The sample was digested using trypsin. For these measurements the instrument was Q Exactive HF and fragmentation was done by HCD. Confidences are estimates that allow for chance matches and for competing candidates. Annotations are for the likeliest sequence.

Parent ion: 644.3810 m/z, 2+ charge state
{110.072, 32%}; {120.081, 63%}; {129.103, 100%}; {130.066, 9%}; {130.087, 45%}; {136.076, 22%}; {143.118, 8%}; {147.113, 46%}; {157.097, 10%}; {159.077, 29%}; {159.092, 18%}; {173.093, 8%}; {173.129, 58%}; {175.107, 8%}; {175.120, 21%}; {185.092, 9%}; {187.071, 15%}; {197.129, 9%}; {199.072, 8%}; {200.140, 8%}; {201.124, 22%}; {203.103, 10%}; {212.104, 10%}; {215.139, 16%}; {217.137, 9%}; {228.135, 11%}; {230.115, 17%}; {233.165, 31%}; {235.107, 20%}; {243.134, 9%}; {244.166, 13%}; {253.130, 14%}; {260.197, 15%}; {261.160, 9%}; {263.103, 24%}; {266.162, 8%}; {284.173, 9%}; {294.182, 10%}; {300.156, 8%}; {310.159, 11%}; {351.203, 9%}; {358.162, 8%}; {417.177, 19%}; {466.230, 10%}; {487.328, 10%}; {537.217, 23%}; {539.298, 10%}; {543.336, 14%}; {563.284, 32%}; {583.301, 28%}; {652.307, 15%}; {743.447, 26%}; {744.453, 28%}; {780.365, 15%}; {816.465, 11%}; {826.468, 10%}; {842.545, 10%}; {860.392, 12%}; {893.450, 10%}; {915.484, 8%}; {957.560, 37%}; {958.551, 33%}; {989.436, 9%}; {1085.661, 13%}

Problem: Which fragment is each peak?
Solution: 147.11 y1+ +K; 260.20 y2+ +L; 487.33 y4+ +NL; 842.55 y7+ +ELL; 957.56 y8+ +D; 1085.66 y9+ +K; 543.34 y9++; 203.10 b2+ +TT; 915.48 b8+; 129.10 y1-H2O+; 130.09 y1-NH3+; 185.09 b2-H2O+; 175.11 a2+

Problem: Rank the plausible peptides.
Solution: TTKDELLNLLK (secure, 99%)

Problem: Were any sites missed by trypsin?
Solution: The missed-cleavage count is 1, with no cut after K3.

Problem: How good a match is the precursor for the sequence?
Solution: The expected m/z is 644.3796, making the error +2.2 ppm.